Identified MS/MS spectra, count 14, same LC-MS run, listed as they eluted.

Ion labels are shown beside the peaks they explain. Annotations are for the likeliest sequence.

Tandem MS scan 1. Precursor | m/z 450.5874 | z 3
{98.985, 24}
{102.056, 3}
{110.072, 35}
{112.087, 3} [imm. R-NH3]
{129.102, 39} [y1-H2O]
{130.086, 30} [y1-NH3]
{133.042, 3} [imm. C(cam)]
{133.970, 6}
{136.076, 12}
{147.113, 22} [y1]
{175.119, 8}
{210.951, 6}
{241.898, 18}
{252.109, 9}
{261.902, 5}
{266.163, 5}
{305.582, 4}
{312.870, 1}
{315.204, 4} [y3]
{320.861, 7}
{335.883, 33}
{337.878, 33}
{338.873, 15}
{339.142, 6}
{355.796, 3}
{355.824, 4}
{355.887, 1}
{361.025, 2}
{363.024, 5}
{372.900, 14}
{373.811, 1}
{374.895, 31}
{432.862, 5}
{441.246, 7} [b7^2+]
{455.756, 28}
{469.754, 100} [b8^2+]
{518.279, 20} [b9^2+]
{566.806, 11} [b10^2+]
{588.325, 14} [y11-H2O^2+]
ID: RPRPTIC[Carbamidomethyl]GPPAK (fairly high)
Modifications: carbamidomethylation on C7 | Molecular formula: C58H100N20O15S | Mass error: +0.4 ppm

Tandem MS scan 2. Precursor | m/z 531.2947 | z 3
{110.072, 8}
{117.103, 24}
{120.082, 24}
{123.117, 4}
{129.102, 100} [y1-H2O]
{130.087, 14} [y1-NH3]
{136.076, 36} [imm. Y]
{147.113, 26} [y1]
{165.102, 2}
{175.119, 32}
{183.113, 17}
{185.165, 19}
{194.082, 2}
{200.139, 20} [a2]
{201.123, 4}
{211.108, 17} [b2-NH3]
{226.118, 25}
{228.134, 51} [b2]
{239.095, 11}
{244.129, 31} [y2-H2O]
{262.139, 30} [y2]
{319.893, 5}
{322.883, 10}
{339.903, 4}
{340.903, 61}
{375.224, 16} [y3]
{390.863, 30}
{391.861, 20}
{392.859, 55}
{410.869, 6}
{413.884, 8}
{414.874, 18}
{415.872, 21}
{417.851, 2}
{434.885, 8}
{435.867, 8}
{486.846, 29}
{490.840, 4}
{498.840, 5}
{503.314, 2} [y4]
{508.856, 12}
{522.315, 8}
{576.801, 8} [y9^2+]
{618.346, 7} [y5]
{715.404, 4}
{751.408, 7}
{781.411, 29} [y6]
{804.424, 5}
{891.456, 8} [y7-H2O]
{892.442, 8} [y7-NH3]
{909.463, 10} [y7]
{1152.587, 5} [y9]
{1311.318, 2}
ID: VQVIDKQYDKLDK (high)
Modifications: none | Molecular formula: C71H118N18O23 | Mass error: +0.3 ppm

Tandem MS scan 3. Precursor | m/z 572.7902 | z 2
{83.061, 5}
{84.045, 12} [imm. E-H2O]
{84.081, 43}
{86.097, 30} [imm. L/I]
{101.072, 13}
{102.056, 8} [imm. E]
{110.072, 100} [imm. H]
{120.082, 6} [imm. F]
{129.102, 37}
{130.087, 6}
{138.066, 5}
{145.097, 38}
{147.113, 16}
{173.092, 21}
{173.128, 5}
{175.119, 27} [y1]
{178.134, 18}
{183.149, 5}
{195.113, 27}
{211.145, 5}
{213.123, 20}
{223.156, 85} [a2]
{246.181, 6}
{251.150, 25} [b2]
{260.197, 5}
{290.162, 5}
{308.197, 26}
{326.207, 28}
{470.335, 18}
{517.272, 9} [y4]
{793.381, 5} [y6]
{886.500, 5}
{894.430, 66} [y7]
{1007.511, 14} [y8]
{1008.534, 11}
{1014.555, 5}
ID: HITFENVER (high)
Modifications: none | Molecular formula: C50H77N15O16 | Mass error: -1.2 ppm

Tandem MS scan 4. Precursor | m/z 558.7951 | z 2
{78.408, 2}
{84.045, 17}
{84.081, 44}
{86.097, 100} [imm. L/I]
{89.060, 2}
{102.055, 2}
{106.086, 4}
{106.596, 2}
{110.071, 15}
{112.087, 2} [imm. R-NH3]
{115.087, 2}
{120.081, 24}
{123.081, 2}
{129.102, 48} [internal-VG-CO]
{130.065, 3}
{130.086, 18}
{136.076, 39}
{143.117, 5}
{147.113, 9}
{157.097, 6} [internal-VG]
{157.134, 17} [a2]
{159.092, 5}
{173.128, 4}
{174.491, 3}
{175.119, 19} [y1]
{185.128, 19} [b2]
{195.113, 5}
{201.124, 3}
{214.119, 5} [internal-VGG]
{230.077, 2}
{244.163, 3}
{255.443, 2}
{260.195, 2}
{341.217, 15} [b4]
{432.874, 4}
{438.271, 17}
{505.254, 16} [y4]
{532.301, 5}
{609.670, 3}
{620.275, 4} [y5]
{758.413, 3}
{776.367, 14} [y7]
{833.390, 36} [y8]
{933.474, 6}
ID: LAVGGVDGC[Carbamidomethyl]LR (high)
Modifications: carbamidomethylation on C9 | Molecular formula: C46H81N15O15S | Mass error: -0.1 ppm

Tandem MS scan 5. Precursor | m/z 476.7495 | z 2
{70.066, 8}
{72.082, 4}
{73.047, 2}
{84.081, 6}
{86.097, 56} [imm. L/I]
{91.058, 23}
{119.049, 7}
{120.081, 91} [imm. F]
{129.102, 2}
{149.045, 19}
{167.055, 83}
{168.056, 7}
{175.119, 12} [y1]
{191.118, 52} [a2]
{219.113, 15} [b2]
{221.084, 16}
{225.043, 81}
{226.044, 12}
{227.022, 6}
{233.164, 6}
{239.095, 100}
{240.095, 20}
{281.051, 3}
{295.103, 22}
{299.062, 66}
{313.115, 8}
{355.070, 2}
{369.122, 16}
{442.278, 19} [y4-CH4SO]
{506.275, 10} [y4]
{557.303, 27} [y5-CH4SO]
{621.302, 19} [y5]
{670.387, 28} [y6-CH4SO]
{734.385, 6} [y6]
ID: AFIDAM[Oxidation]IR (high)
Modifications: oxidation on M6 | Molecular formula: C42H69N11O12S | Mass error: -0.4 ppm

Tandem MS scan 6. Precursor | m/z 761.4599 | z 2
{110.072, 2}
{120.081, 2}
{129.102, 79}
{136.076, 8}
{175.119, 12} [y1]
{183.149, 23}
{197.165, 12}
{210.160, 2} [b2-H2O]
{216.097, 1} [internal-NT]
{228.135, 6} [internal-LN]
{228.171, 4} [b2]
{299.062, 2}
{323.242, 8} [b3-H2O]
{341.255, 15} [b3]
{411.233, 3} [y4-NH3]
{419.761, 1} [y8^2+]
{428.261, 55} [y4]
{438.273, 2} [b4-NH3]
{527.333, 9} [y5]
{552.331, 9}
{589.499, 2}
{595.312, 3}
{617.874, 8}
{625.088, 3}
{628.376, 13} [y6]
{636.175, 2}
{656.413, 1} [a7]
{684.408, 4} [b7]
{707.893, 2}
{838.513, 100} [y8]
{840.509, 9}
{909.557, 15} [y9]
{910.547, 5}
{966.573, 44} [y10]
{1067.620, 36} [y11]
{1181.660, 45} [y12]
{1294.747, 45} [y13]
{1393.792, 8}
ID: KVLNTGAPITVPVGR (high)
Modifications: none | Molecular formula: C68H120N20O19 | Mass error: +0.9 ppm

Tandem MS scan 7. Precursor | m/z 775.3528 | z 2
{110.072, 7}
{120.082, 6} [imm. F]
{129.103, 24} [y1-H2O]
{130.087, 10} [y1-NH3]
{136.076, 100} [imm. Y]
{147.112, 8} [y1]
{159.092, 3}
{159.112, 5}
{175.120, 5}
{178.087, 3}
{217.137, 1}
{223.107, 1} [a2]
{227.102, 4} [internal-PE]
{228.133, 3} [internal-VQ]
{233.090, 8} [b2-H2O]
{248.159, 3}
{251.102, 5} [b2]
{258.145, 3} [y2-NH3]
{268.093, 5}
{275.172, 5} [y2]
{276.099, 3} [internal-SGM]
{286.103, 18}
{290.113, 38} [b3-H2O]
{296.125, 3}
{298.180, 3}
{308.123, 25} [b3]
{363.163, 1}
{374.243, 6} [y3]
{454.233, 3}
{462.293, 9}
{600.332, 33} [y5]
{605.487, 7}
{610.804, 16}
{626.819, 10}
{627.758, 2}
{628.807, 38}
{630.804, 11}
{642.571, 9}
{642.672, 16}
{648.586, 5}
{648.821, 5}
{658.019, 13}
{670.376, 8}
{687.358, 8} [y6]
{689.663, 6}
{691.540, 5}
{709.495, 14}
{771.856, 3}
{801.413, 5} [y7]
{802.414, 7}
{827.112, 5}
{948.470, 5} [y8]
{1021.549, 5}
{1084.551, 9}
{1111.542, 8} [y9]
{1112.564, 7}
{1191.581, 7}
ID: YSGMYFNSPEVQK (high)
Modifications: none | Molecular formula: C70H100N16O22S | Mass error: -0.5 ppm

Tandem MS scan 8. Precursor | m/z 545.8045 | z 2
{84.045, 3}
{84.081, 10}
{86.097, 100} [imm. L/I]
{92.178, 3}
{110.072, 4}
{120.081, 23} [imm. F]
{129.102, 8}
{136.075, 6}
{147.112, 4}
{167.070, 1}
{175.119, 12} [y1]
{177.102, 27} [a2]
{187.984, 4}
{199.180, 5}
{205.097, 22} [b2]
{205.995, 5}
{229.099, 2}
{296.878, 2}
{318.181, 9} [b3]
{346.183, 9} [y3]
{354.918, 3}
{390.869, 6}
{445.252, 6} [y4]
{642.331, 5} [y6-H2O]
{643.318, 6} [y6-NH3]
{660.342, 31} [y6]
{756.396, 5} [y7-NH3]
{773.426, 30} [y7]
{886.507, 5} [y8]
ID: GFILNTVGNR (high)
Modifications: none | Molecular formula: C48H79N15O14 | Mass error: +1.2 ppm

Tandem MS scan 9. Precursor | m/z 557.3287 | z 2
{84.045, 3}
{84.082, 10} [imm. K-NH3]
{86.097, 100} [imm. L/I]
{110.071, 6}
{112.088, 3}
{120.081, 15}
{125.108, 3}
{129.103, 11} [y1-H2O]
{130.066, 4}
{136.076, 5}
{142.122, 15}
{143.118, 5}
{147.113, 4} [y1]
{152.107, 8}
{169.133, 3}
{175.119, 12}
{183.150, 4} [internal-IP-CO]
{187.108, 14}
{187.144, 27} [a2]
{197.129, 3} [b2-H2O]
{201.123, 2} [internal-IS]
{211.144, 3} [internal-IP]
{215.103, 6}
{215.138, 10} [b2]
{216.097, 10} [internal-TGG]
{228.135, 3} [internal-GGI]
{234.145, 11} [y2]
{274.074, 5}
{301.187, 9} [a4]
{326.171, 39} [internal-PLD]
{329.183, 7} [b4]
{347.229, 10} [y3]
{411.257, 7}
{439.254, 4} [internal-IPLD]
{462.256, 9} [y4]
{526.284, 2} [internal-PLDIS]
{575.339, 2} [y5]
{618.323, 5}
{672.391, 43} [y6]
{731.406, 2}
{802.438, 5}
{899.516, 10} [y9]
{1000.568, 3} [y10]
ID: LTGGIPLDISK (high)
Modifications: none | Molecular formula: C50H88N12O16 | Mass error: -1.1 ppm

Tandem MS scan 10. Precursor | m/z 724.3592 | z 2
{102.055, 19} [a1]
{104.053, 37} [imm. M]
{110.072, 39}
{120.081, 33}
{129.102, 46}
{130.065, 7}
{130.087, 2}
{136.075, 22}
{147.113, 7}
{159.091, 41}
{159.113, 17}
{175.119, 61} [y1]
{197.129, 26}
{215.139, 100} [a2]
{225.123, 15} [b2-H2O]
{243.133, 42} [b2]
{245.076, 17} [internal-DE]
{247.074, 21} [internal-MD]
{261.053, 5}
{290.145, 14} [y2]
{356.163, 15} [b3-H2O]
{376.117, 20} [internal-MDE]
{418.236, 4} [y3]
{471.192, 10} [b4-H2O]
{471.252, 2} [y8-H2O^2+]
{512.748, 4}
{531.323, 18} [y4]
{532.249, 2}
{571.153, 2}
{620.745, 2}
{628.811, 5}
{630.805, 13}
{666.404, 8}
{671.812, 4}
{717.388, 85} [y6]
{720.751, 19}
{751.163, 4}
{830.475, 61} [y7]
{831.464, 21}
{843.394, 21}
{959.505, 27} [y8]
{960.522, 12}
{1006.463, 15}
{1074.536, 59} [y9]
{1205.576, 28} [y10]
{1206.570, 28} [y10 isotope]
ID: ELMDELGELKDR (high)
Modifications: none | Molecular formula: C60H102N16O23S | Mass error: +1.0 ppm

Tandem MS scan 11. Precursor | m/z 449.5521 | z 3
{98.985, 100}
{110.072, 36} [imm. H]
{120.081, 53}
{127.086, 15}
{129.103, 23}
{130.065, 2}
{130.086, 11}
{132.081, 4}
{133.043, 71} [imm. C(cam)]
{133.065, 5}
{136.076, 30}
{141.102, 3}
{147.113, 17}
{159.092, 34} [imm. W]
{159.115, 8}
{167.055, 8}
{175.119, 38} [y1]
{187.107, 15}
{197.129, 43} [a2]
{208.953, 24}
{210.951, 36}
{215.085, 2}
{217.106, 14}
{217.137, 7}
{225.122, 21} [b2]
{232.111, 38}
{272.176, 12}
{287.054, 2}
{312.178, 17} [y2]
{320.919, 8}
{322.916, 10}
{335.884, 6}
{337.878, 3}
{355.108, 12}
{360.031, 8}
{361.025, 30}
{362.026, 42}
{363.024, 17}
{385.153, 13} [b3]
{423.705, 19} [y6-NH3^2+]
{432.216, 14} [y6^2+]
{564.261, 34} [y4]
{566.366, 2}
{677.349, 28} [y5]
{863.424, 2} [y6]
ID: [Gln->pyro-Glu]-QLC[Carbamidomethyl]VWIDHHR (high)
Modifications: cyclisation to pyroglutamate on the N-terminus and carbamidomethylation on C3 | Molecular formula: C60H87N19O15S | Mass error: -0.4 ppm

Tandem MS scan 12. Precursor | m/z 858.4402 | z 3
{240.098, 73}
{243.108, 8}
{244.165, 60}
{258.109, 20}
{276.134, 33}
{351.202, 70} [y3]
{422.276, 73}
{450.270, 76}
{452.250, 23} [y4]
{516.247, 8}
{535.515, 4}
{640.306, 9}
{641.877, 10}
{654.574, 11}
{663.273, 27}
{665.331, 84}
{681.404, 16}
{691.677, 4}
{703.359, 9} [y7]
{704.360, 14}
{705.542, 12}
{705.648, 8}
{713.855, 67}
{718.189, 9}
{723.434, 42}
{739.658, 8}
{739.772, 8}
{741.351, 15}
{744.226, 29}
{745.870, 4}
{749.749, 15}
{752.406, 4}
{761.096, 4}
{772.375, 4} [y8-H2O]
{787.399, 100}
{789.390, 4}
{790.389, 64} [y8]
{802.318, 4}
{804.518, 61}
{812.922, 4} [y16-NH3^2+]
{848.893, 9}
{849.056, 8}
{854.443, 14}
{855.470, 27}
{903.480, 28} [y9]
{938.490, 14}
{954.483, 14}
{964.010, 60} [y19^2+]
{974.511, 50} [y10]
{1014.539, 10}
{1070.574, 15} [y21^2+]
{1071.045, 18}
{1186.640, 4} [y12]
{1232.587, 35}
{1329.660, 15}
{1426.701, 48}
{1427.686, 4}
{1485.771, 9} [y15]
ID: ASFQNVGLDRPSDLVALSGGHTFGK (fairly high)
Modifications: none | Molecular formula: C113H177N33O36 | Mass error: -1.8 ppm

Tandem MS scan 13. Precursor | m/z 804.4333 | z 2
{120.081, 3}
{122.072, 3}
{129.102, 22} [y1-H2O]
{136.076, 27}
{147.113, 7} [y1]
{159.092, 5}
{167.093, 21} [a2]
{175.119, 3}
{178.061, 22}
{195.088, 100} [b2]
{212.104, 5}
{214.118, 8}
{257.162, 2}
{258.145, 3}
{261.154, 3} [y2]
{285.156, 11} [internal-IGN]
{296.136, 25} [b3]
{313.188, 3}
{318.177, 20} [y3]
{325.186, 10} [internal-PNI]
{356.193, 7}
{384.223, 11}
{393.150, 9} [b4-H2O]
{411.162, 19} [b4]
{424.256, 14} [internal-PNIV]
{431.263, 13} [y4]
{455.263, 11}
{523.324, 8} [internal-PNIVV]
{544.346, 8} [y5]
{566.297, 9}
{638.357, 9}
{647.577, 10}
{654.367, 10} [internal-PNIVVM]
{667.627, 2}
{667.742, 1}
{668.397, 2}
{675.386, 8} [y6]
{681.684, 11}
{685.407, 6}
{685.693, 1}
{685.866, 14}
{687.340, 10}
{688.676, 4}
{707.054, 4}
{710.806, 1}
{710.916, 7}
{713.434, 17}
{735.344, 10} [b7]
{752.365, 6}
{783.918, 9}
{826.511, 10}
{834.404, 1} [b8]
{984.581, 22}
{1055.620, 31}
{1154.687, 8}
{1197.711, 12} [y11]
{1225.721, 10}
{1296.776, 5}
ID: GHTDPNIVVMLIGNK (high)
Modifications: none | Molecular formula: C70H118N20O21S | Mass error: +1.2 ppm
Apparently also in the isolation window: AAAVAAVASAIPTVAAVR, charge 2, m/z 804.98; its peaks: 175.12 y1; 214.12 b3; 313.19 b4; 384.22 b5; 455.26 b6; 713.43 y7; 826.51 y8; 984.58 y10; 1055.62 y11; 1154.69 y12; 1225.72 y13

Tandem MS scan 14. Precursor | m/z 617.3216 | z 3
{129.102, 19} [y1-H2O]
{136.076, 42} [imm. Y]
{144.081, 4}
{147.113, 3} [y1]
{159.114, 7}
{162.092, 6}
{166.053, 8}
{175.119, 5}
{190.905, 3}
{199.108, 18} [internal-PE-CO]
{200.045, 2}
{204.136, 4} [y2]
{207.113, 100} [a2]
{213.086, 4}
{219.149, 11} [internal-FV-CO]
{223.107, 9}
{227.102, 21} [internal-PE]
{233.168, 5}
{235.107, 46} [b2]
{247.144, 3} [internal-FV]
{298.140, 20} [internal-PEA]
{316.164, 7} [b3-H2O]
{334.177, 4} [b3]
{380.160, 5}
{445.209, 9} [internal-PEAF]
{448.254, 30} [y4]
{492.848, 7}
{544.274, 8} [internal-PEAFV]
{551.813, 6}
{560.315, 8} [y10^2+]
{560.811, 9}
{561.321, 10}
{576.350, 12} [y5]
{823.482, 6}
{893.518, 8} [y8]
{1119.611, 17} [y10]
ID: SFVFSYPEAFVKPFGK (high)
Modifications: none | Molecular formula: C93H128N18O22 | Mass error: -1.1 ppm

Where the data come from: The sample was prepared from Arabidopsis thaliana. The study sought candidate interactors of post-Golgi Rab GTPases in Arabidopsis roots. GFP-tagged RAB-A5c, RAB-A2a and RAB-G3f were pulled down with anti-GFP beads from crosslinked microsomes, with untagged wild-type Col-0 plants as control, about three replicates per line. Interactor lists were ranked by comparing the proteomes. Recorded for this sample: strain: Col-0; material: roots; treatment: naphthyl acetic acid; dose: 5 µM; time: 3 days after treatment (17 days growth); medium: 0.3x Murashige and Skoog, 1% sucrose, liquid; extract: anti-GFP co-immunoprecipitation of crosslinked microsomes. Digestion was done with trypsin. Instrument | Q Exactive.